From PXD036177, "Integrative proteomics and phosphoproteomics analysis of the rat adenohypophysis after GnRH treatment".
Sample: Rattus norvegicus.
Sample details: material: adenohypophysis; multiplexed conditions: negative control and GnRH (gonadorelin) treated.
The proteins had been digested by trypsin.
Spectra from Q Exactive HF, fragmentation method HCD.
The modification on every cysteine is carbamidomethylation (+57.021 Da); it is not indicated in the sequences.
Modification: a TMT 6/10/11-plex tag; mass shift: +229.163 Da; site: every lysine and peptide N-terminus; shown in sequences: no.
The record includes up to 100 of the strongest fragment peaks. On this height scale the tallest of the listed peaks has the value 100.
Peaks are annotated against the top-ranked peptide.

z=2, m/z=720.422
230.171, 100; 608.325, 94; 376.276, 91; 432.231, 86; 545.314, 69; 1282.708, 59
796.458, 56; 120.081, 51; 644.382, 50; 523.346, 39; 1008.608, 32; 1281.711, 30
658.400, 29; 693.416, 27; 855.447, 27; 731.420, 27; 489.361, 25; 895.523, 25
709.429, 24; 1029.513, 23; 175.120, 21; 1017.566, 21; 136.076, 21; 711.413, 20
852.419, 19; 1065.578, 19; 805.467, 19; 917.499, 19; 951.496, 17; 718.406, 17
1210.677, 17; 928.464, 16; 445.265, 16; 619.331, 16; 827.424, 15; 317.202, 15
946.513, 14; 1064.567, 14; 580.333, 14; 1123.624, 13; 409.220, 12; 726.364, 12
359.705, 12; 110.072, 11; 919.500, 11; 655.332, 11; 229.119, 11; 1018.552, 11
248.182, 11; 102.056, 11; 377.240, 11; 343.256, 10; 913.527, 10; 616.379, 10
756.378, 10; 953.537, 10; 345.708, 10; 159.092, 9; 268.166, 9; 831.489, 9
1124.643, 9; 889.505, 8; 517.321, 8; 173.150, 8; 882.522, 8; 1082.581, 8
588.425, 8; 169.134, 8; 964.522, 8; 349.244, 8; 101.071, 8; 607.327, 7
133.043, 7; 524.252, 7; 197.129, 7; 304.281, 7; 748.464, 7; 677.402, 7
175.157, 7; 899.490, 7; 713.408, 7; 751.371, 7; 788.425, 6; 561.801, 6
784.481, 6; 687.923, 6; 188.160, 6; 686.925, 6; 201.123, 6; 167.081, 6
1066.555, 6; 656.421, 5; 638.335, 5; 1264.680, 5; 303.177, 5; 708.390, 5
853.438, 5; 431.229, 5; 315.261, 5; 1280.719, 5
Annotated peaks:
m/z 376.276: y1
m/z 523.346: y2
m/z 709.429: y3
m/z 796.458: y4
m/z 895.523: y5
m/z 1008.608: y6
m/z 1123.624: y7
m/z 317.202: b1
m/z 432.231: b2
m/z 545.314: b3
m/z 644.382: b4
m/z 731.420: b5
m/z 917.499: b6
m/z 1064.567: b7
m/z 713.408: b5-18
m/z 899.490: b6-18
m/z 517.321: a3
m/z 889.505: a6
m/z 711.413: precursor-18(2+)
m/z 120.081: Imm-F
m/z 159.092: Imm-W
m/z 230.171: cleaved tag
Peptide call: SDLVSWFK (0.99)
Intensity explained: 43%; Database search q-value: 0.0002; Organism: Rattus norvegicus; Precursor neutral mass: 1438.829 Da
Apparently also in the isolation window: IM(ox)EVIDAITTTAQSHQR/3 at m/z 720.39, with y1 175.120, y2 303.177, b3 619.331, y5 655.332, b4 718.406, y6 726.364, b5 831.489, y8 928.464, b6 946.513, y9 1029.513